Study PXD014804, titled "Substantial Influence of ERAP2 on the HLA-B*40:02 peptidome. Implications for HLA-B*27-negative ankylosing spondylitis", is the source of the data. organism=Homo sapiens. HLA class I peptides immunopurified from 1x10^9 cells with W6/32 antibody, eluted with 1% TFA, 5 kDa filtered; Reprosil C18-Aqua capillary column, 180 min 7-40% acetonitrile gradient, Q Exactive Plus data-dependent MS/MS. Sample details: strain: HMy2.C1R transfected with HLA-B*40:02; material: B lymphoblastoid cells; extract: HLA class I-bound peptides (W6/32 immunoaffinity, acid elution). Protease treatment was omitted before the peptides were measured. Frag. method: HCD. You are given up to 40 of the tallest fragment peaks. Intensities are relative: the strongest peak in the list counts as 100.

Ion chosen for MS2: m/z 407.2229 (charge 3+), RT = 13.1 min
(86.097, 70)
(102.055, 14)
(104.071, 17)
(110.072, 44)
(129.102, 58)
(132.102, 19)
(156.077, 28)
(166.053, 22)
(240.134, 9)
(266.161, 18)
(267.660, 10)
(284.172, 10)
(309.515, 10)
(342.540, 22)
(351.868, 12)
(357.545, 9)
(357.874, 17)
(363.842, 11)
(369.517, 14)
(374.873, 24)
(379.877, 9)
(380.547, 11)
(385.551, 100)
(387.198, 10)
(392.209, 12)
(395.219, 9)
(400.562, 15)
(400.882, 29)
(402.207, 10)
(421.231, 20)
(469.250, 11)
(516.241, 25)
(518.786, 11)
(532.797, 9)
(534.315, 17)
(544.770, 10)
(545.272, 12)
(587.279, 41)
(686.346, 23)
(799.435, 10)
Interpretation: RETEAVIHKH - 99%
PTMs: none
Calculated mass: 1218.6469 Da
Mass error: -0.0 ppm
Intensity explained: 42%
Bonds covered: 7 of 9
Residues whose order the peaks leave open: R1-T3
Labelled peaks:
  86.097 immonium L/I
  102.055 immonium E
  110.072 immonium H
  156.077 y1+
  266.161 y2-H2O+
  267.660 y4++
  284.172 y2+
  387.198 b3+
  421.231 y3+
  516.241 b4+
  532.797 b9++
  534.315 y4+
  587.279 b5+
  686.346 b6+
  799.435 b7+